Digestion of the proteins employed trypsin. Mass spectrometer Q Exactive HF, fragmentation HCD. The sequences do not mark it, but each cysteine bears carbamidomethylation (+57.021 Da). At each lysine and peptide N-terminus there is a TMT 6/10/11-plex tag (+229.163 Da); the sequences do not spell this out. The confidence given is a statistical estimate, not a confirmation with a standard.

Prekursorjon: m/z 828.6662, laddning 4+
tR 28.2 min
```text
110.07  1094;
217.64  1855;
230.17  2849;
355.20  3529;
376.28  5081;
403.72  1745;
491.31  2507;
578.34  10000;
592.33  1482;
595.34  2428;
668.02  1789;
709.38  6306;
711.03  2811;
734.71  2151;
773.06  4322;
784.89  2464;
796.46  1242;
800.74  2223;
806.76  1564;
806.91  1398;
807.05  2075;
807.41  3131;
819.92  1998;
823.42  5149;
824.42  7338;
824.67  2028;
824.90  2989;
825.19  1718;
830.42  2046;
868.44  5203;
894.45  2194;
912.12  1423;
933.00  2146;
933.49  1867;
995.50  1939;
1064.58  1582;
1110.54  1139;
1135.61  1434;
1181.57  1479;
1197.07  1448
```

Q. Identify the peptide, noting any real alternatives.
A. LHDNPLTDENKEHEADTANMSDK (99%)

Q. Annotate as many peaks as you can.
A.
m/z 110.07: H immonium
m/z 230.17: intact tag
m/z 355.20: b4²⁺
m/z 376.28: y1
m/z 403.72: b5²⁺
m/z 491.31: y2
m/z 578.34: y3
m/z 595.34: b3
m/z 668.02: b13³⁺
m/z 709.38: b4
m/z 711.03: b14³⁺
m/z 734.71: b15³⁺
m/z 773.06: b16³⁺
m/z 823.42: y5
m/z 824.42: precursor-NH3⁴⁺
m/z 830.42: b18³⁺
m/z 868.44: b19³⁺
m/z 894.45: y6
m/z 912.12: b20³⁺
m/z 933.00: b12²⁺
m/z 995.50: y7
m/z 1110.54: y8
m/z 1135.61: b8
m/z 1181.57: y9
m/z 1197.07: y17²⁺

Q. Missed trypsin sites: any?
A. No cut occurred after K11, so the count is 1.

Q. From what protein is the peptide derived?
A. N(alpha)-acetyltransferase 15, NatA auxiliary subunit (Naa15, D3ZD89), residues 568 to 590.

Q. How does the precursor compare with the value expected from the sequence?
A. Theory gives m/z 828.6659; the error is then +0.4 ppm.

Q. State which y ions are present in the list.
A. y1, y2, y3, y5, y6, y7, y8, y9 and y17.